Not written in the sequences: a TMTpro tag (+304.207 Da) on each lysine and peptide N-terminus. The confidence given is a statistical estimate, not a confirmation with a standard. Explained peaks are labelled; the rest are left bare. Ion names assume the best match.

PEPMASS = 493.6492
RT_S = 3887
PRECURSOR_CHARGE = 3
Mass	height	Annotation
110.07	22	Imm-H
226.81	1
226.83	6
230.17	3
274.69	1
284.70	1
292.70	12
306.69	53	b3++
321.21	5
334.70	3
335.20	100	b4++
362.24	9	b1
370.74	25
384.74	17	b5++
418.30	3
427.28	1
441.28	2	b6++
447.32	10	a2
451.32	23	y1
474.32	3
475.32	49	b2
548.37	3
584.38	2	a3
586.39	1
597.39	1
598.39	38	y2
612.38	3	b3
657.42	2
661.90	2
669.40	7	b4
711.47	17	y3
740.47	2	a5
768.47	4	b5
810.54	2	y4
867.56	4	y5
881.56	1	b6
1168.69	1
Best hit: GLHGVIFK
Probability correct: 99%
Elemental formula: C58[13C]14H117N13[15N]4O15 | Calculated mass: 1477.9266 Da | Mass error: -0.6 ppm | Bond coverage: 7 of 7 | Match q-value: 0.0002 | From protein: Uncharacterized protein (Bd2766, Q6MJK9) | Position in protein: 122-129 | Organism: Bdellovibrio bacteriovorus | Measured neutral mass: 1477.926 Da | Order not fixed by the main ion series: none

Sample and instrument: This sample is of Bdellovibrio bacteriovorus HD100 origin. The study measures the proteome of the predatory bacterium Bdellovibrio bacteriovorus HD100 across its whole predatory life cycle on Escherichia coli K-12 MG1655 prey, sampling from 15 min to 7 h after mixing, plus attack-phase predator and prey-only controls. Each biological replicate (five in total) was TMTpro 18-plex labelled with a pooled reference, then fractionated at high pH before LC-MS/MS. Sample details: strain: HD100 and K-12 MG1655; material: cell pellet; genotype: wild type; medium: Ca/HEPES buffer. Cleavage enzyme: trypsin. Instrument used: Orbitrap Fusion Lumos.